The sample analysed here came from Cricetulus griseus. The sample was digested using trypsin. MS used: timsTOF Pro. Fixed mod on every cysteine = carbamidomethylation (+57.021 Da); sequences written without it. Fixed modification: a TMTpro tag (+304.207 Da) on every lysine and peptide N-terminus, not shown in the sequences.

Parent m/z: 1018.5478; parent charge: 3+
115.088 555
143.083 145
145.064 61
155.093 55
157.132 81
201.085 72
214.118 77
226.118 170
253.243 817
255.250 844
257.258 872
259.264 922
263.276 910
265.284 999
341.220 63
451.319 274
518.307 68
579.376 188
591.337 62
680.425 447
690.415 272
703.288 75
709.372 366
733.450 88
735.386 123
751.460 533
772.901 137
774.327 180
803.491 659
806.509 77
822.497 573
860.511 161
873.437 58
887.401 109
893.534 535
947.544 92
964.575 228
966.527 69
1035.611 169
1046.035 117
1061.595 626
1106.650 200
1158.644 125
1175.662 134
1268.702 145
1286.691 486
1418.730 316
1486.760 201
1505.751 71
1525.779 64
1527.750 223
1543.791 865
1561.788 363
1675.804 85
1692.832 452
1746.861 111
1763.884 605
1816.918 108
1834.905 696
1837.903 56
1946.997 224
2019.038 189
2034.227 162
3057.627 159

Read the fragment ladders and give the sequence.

The precursor, m/z 1018.5478 with charge state 3+, has neutral mass 3052.622 Da.

Reading from the C-terminal end, the y series starts at water plus a proton (19.018):
y1 451.319: +432.301 = K(+304.21)
y2 579.376: +128.057 = Q
y3 680.425: +101.049 = T
y4 751.460: +71.035 = A
y5 822.497: +71.037 = A
y6 893.534: +71.037 = A
y7 964.575: +71.041 = A
y8 1035.611: +71.036 = A
y9 1106.650: +71.039 = A
Last y -> MH+ (whole peptide): 1946.98 = unidentified residues

Stepping through the b ions from the N-terminus, beginning from a proton (1.007):
b 591.337: +590.330 = unidentified residues
b 690.415: +99.078 = V
b 803.491: +113.076 = L/I
b 860.511: +57.020 = G
b 947.544: +87.033 = S
b 1061.595: +114.051 = N
b 1158.644: +97.049 = P
b 1286.691: +128.047 = Q
b 1561.788: +275.097 = maybe M(+15.99) + Q; order not shown
b 1692.832: +131.044 = M
b 1763.884: +71.052 = A
b 1834.905: +71.021 = A
b 2019.038: +184.133 = maybe A + L/I; order not shown

Across the two ladders, b 1834.905 to the complement of y 1106.650: 113.08 = L/I

That gives <590.330>VLGSNPQ<275.097>MAALAAAAAATQK; these steps do not settle the rest. Read L as L or I.

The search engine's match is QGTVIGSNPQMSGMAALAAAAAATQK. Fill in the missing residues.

590.330 Da is [TMTpro]-QGT, whose residues add up to 590.335.
275.097 Da is MSG, whose residues add up to 275.094.
Calculated mass 3052.629 Da; observed 3052.622 Da.

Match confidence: 99%
Peak labels: b13-H2O 1543.79, b16 1834.91, b5 803.49, b8 1061.60, b15 1763.88, y5 822.50, y6 893.53, y4 751.46, b10 1286.69, b14 1692.83, y3 680.43, b13 1561.79, y1 451.32, b4 690.42, y7 964.58, b12-H2O 1486.76, y9 1106.65, b18 2019.04, y2 579.38, PQ internal 226.12, y8 1035.61, b6 860.51, b10-H2O 1268.70, b9 1158.64, b15-NH3 1746.86, b16-H2O 1816.92, b7 947.54, y4-H2O 733.45, b14-NH3 1675.80, AAA internal 214.12, y8++ 518.31, b3 591.34